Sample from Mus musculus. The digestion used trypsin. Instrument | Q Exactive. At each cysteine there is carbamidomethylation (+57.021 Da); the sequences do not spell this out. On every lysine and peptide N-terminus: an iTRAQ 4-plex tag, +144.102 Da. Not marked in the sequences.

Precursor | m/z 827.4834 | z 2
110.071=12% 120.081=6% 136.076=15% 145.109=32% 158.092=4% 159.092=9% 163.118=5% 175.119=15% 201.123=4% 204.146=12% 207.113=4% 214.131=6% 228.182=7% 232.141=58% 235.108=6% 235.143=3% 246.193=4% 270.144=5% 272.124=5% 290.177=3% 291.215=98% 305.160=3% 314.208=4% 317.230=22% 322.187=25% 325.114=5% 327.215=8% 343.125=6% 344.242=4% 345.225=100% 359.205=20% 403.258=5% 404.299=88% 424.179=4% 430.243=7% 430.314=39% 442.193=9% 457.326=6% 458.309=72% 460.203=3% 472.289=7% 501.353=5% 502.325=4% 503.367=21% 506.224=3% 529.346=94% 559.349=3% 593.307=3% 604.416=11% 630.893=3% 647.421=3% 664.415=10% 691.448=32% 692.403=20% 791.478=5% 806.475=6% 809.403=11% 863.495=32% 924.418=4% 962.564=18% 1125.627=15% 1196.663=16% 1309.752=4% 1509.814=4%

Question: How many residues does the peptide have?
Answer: 13 amino acid residues.

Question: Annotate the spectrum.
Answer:
  291.22 y1
  404.30 y2
  503.37 y3
  604.42 y4
  691.45 y5
  806.48 y6
  863.50 y7
  962.56 y8
  1125.63 y9
  1196.66 y10
  1309.75 y11
  232.14 b1
  345.23 b2
  458.31 b3
  529.35 b4
  692.40 b5
  791.48 b6
  327.22 b2-H2O
  204.15 a1
  317.23 a2
  430.31 a3
  501.35 a4
  664.42 a5
  201.12 internal TV
  207.11 internal AY-CO
  235.11 internal AY
  272.12 internal VGD
  314.21 internal TVL
  136.08 imm. Y
  145.11 tag ion

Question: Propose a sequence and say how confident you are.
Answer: SLIAYVGDSTVLK
Posterior probability: 99%
Other possibilities: n/a

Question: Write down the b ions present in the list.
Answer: b1, b2, b3, b4, b5 and b6.

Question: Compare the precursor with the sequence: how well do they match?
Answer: Error -4.2 ppm vs. calculated m/z 827.4869.

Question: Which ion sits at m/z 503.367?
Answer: Ion: y3. m/z: 503.367. Corresponds to the last 3 residues (VLK), charge 1+.